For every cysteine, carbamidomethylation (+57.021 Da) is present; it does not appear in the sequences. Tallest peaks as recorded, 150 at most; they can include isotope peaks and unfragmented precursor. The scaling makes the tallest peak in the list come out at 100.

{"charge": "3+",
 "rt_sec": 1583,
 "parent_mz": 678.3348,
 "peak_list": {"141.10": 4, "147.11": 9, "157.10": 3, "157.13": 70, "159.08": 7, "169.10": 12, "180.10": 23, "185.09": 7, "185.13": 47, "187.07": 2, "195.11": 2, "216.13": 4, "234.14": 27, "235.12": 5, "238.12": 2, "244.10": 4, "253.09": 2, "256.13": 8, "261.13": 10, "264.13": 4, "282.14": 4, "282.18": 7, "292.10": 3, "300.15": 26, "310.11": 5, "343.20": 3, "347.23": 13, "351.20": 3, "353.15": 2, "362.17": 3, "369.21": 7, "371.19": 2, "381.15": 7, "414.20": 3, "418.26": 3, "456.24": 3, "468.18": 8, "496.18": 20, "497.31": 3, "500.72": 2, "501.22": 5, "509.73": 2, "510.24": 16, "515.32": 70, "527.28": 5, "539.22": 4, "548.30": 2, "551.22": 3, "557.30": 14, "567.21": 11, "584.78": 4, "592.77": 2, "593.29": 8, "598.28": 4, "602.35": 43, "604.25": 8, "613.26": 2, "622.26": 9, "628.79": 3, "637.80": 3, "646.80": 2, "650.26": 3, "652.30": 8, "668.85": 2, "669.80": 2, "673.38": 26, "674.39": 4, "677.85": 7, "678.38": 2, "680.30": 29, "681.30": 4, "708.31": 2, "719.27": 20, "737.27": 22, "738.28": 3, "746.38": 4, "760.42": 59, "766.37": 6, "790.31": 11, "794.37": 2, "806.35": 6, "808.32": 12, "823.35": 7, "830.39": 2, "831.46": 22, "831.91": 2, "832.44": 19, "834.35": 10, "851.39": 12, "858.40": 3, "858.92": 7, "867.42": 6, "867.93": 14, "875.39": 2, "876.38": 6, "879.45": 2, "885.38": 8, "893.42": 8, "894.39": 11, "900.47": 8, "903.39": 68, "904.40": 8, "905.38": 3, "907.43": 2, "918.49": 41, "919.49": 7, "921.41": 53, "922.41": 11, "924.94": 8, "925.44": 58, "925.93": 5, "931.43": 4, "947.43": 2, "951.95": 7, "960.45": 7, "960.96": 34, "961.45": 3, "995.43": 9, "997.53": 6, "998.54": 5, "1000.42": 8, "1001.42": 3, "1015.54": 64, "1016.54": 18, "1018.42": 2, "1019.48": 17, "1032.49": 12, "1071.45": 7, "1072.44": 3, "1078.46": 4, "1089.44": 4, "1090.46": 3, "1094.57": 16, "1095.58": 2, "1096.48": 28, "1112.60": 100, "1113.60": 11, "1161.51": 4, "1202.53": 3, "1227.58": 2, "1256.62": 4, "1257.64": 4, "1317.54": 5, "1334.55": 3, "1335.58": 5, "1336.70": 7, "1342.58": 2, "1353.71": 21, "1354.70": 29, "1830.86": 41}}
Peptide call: LADAGDHPGSPPSASASPALSK (99%)
Molecular formula: C86H137N25O32; Matched intensity: 62%; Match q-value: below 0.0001; Taxon: Sordaria macrospora; Precursor neutral mass: 2031.983 Da
Assignments: y1 (147.11); y2 (234.14); y3 (347.23); y4 (418.26); y5 (515.32); y6 (602.35); y7 (673.38); y8 (760.42); y9 (831.46); y10 (918.49); y11 (1015.54); y12 (1112.60); y15 (1353.71); y18^2 (831.91); y19^2 (867.42); y20^2 (924.94); y21^2 (960.45); b2 (185.13); b3 (300.15); b4 (371.19); b7 (680.30); b10 (921.41); b11^2 (509.73); y2-H2O (216.13); y5-H2O (497.31); y10-H2O (900.47); y11-H2O (997.53); y15-NH3^2 (668.85); y19-NH3^2 (858.92); y20-H2O (1830.86); y21-NH3^2 (951.95); b3-H2O (282.14); b10-H2O (903.39); b11-H2O^2 (500.72); b13-H2O^2 (592.77); a2 (157.13); a4 (343.20); a7 (652.30); int PA-CO (141.10); int SP-CO (157.10); int SA (159.08); int PA (169.10); int SP (185.09); int AD (187.07); int PP (195.11); int HP (235.12); int PSA-H2O (238.12); int DH (253.09); int PSA (256.13); int PAL (282.18); int GDH (310.11); int SPAL (369.21); int AGDH (381.15); int PSASA (414.20); y7+i (674.39); b7+i (681.30); b10-H2O+i (904.40); y10+i (919.49); b10+i (922.41); y11-H2O+i (998.54); y11+i (1016.54); y12+i (1113.60); y15+i (1354.70)

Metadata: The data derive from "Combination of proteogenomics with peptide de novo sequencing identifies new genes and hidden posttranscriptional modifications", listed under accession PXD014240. The sample was taken from Sordaria macrospora. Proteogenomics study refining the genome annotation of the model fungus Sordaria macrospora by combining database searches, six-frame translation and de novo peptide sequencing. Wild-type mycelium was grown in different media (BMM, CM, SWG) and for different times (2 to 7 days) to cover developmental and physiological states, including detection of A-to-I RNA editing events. Conditions of this sample: strain: R19027 (wild type); genotype: wild type; genome: PRJNA391581; material: mycelium; time: 7 days; medium: BMM liquid medium; method: trypsin digestion, pH 8. Digestion: trypsin.